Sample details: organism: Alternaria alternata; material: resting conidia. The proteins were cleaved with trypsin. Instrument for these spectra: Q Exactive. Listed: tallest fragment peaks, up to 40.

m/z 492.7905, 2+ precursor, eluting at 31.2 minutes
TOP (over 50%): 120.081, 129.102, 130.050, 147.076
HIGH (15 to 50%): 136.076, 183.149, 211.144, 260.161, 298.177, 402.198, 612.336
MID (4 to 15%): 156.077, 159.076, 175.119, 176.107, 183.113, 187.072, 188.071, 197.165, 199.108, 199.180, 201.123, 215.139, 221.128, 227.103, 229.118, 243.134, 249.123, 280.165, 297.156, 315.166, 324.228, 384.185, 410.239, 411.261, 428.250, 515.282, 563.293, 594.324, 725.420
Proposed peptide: DAKSPIILQ [very high]
Calculated monoisotopic mass: 983.5651 Da
Cleavages seen: 6 of 8
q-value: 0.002
Order taken from the database: D1-A2, P5-I6
Marked peaks: 147.076 -> y1; 130.050 -> y1-NH3; 260.161 -> y2; 612.336 -> b6; 211.144 -> internal PI; 298.177 -> internal SPI; 183.149 -> internal PI-CO; 402.198 -> b4; 159.076 -> a2; 324.228 -> internal PII; 411.261 -> internal SPII; 725.420 -> b7; 315.166 -> b3; 243.134 -> y2-NH3; 297.156 -> b3-H2O; 187.072 -> b2; 384.185 -> b4-H2O; 280.165 -> internal SPI-H2O; 594.324 -> b6-H2O